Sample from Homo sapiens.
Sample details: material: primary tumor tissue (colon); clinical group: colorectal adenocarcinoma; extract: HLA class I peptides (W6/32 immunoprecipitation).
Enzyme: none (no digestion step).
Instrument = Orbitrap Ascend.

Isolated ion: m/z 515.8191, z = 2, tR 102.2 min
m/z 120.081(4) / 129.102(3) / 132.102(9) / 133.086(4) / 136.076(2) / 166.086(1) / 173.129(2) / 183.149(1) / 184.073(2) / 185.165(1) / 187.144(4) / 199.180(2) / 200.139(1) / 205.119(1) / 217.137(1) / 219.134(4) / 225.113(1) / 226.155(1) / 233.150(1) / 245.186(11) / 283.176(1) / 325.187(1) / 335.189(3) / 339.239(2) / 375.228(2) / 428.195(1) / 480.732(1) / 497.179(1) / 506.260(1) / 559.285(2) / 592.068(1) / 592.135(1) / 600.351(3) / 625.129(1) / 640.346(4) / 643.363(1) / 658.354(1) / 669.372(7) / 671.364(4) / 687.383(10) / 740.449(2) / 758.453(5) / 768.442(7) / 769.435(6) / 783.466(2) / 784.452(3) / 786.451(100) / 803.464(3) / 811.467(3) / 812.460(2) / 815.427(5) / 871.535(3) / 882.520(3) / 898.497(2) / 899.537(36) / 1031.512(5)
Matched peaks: y1 132.102 | y2 245.186 | b2 226.155 | b3 339.239 | b5 600.351 | b6 687.383 | b7 786.451 | b8 899.537 | b6-H2O 669.372 | b6-H2O 2+ 335.189 | b7-H2O 768.442 | a7 758.453 | a8 871.535 | internal PIN 325.187 | internal PINFS 559.285 | internal PINFSV 658.354 | imm(F) 120.081
Top candidate: KPINFSVIL (prob. 99%)
Mods: none | Theoretical neutral mass: 1029.6223 Da | Mass error: +1.3 ppm | Cleavages seen: 6 of 8 | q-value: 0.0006 | Protein match: Nucleolar complex protein 2 homolog (NOC2L, Q9Y3T9) | Location: 498-506 | Measured neutral mass: 1029.624 Da